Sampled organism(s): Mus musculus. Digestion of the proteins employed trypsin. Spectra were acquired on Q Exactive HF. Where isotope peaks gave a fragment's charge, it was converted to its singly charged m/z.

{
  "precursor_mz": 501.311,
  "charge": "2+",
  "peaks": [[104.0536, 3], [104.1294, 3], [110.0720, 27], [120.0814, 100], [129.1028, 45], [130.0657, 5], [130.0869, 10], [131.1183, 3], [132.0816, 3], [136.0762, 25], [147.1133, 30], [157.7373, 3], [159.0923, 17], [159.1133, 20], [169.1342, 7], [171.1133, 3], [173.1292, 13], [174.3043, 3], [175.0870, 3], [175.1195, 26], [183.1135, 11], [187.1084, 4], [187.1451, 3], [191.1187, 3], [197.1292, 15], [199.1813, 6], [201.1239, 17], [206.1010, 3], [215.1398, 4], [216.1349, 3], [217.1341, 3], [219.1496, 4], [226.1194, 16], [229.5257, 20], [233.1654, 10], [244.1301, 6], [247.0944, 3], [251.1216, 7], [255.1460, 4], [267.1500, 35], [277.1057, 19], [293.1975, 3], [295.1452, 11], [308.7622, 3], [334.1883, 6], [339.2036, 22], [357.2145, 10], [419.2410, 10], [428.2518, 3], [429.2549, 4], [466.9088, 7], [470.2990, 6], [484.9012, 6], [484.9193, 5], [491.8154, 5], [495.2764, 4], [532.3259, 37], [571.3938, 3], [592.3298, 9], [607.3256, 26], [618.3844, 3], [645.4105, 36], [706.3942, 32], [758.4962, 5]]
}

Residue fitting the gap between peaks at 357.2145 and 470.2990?
The peaks are 113.0845 apart, matching leucine or isoleucine (L/I) with residue mass 113.0841.

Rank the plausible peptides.
KDIILPFR
Reliability: 98%

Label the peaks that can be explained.
120.0814 F immonium, 532.3259 y4, 645.4105 y5, 175.1195 y1, 339.2036 b3-H2O, 226.1194 b2-H2O, 357.2145 b3, 419.2410 y3, 470.2990 b4, 244.1301 b2, 758.4962 y6, 216.1349 a2

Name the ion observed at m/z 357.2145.
m/z 357.2145 is assigned as b3, that is, the first 3 residues (KDI), charge 1+.

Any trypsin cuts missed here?
1 in total, after K1.

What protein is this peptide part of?
AP-2 complex subunit mu (Ap2m1, P84091), residues 281 to 288.